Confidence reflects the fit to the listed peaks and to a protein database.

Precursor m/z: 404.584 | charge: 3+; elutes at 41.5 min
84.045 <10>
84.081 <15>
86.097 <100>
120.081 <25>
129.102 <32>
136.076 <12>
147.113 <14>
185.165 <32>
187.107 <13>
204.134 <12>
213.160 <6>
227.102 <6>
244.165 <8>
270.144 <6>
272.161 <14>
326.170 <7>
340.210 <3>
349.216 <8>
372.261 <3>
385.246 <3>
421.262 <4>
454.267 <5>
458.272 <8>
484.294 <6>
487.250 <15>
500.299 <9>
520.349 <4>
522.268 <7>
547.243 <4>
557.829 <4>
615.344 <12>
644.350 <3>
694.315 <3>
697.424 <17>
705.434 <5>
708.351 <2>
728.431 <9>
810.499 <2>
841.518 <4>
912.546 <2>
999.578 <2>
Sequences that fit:
1. VISALLKGPEGK	99%
Modifications: none | Chemical formula: C55H98N14O16 | Calculated monoisotopic mass: 1210.7285 Da | Backbone bonds with an ion: 8 of 11 | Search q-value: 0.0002 | Source protein: ETS-related transcription factor Elf-2 (Elf2, Q9JHC9) | Measured neutral mass: 1210.730 Da
Ion assignments: 84.045 [immonium E-H2O] | 84.081 [immonium K-NH3] | 86.097 [immonium L/I] | 129.102 [y1-H2O] | 147.113 [y1] | 185.165 [a2] | 187.107 [y2-NH3] | 204.134 [y2] | 213.160 [b2] | 227.102 [int(PE)] | 272.161 [int(ISA)] | 385.246 [int(ISAL)] | 421.262 [y8²⁺] | 487.250 [y5] | 500.299 [y10²⁺] | 615.344 [y6] | 728.431 [y7] | 841.518 [y8] | 912.546 [y9] | 999.578 [y10]

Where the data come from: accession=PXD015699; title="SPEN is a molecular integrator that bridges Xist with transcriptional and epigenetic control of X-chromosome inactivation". The origin of the sample is Mus musculus. The sample: material: nuclear extract; extract: GFP-trap immunoprecipitate. The digest was prepared with trypsin. The instrument was Q Exactive HF-X, and the fragmentation method was HCD.